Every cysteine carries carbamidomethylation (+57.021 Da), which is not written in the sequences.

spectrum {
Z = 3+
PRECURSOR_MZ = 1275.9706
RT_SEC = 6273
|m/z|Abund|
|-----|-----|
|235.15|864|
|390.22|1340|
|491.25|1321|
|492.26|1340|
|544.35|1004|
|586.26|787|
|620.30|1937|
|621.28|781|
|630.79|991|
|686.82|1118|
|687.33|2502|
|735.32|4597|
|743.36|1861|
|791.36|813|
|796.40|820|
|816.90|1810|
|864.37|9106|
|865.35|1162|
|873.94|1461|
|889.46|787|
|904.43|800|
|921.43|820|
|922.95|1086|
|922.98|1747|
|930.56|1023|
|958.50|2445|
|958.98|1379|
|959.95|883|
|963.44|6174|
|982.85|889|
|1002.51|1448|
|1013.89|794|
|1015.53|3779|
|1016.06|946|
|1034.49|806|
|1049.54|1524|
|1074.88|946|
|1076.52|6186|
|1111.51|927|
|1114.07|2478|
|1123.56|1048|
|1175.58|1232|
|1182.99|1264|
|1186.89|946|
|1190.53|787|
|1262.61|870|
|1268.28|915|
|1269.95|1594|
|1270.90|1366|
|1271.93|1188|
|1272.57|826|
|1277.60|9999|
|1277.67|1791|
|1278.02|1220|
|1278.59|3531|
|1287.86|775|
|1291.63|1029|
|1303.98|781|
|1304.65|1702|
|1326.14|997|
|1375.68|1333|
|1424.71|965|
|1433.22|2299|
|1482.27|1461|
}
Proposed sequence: WIHCFEDVTAIIFIVALSEYDQVLVEDETTNR
Conf.: 0.90
PTMs: only the fixed ones
Formula: C173H261N41O55S
Calculated monoisotopic mass: 3824.8607 Da
Share of listed intensity explained: 44%
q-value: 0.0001
Peaks accounted for: 390.22 [y3]; 491.25 [y4]; 620.30 [y5]; 621.28 [b10-H2O²⁺]; 686.82 [b11²⁺]; 735.32 [y6]; 743.36 [b12²⁺]; 791.36 [y13²⁺]; 816.90 [b13²⁺]; 864.37 [y7]; 922.98 [b15²⁺]; 958.50 [b16²⁺]; 963.44 [y8]; 1049.54 [b18-H2O²⁺]; 1076.52 [y9]; 1114.07 [b19-H2O²⁺]; 1175.58 [y10]; 1269.95 [p-H2O³⁺]; 1326.14 [b22²⁺]; 1375.68 [b23²⁺]

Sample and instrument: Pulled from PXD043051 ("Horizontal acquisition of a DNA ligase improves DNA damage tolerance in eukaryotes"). The specimen is from Adineta vaga. Experimental condition: material: whole animal soluble protein extract. The protein sample was treated with trypsin for digestion. Instrument = timsTOF Pro.